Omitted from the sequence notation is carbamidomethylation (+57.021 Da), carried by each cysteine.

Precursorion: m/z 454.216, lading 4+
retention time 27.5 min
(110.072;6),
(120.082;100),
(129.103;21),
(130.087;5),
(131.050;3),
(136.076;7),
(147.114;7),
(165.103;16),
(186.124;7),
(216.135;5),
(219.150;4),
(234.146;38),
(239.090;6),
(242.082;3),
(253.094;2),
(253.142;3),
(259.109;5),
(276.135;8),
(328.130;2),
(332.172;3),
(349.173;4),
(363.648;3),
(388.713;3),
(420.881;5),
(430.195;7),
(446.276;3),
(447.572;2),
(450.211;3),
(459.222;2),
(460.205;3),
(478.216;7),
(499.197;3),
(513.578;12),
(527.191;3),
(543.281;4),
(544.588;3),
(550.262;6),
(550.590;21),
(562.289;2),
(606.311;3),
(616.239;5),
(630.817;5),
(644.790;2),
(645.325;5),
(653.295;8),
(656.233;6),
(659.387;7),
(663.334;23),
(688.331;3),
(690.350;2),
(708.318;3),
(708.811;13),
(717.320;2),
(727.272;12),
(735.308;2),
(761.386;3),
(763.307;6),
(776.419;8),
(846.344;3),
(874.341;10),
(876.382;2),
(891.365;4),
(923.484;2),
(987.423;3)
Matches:
1) FQYDHEAFLGKEDSK (99%)
Mods: none
Chemical formula: C82H116N20O27
Theoretical neutral mass: 1812.8319 Da
Protein match: Reticulocalbin-1 (RCN1, Q15293)
Organism: Homo sapiens
Measured neutral mass: 1812.835 Da
Order not fixed by the main ion series: F1-Q2, E6-A7
Fragment annotation: 110.07: immonium H, 120.08: immonium F, 129.10: y1-H2O+, 130.09: y1-NH3+, 136.08: immonium Y, 147.11: y1+, 186.12: GK internal, 216.14: y2-H2O+, 234.15: y2+, 253.09: DH internal, 259.11: b2-NH3+, 276.14: b2+, 332.17: y6++, 349.17: y3+, 388.71: y7++, 420.88: y11+++, 430.20: GKED internal, 446.28: FLGK internal, 459.22: y12+++, 460.21: y4-H2O+, 478.22: y4+, 513.58: y13+++, 562.29: y10++, 606.31: y5+, 630.82: y11++, 645.33: y6-H2O+, 663.33: y6+, 688.33: y12++, 776.42: y7+, 874.34: b7-NH3+, 891.37: b7+, 923.48: y8+

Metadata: Sample origin: Homo sapiens. Fragmented by HCD.